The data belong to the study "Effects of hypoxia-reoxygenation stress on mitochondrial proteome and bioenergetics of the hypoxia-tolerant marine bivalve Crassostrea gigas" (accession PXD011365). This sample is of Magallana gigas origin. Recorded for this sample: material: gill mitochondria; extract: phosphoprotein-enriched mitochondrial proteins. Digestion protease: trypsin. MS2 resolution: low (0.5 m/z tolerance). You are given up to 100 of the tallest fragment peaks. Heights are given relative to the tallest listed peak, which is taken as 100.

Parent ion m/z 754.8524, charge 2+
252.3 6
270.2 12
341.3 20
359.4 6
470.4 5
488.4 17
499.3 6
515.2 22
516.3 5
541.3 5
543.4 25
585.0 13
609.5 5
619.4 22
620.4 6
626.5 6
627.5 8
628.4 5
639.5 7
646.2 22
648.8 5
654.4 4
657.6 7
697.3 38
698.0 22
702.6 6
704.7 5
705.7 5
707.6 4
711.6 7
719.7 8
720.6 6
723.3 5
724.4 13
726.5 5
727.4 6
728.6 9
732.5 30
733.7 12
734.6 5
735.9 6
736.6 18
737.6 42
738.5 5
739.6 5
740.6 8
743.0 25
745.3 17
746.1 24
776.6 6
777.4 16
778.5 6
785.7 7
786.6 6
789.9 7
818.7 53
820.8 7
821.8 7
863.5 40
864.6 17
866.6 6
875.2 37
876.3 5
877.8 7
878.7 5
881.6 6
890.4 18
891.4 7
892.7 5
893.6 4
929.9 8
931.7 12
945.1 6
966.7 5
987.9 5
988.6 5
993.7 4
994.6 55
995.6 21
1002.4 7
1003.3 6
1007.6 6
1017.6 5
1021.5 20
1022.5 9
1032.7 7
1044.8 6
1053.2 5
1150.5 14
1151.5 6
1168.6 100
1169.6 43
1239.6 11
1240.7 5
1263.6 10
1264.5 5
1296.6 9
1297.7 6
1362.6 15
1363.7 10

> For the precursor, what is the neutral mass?
1507.690 Da, found by subtracting 1.00728 from the m/z and multiplying the difference by 2.

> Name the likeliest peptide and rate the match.
DPGAC[Propionamide]MMLMELVK
Certainty: 90%

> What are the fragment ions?
252.3: b3-H2O+
270.2: b3+
341.3: b4+ or y3-H2O+
359.4: y3+
470.4: y4-H2O+
488.4: y4+
515.2: b5+
516.3: b5+ isotope
585.0: y9++
619.4: y5+
646.2: b6+
697.3: y12++
732.5: y6+
733.7: y6+ isotope
746.1: precursor-H2O++
777.4: b7+
778.5: b7+ isotope
863.5: y7+
864.6: y7+ isotope
890.4: b8+
891.4: b8+ isotope
994.6: y8+
995.6: y8+ isotope
1021.5: b9+
1022.5: b9+ isotope
1150.5: b10+
1151.5: b10+ isotope
1168.6: y9+
1169.6: y9+ isotope
1239.6: y10+
1240.7: y10+ isotope
1263.6: b11+
1264.5: b11+ isotope
1296.6: y11+
1297.7: y11+ isotope
1362.6: b12+
1363.7: b12+ isotope

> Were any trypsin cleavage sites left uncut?
None present.

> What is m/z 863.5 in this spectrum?
The m/z 863.5 peak is y7+, meaning the last 7 residues (MLMELVK), charge 1+.

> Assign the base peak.
You are looking at y9+ at m/z 1168.6, which corresponds to the last 9 residues (CMMLMELVK), charge 1+.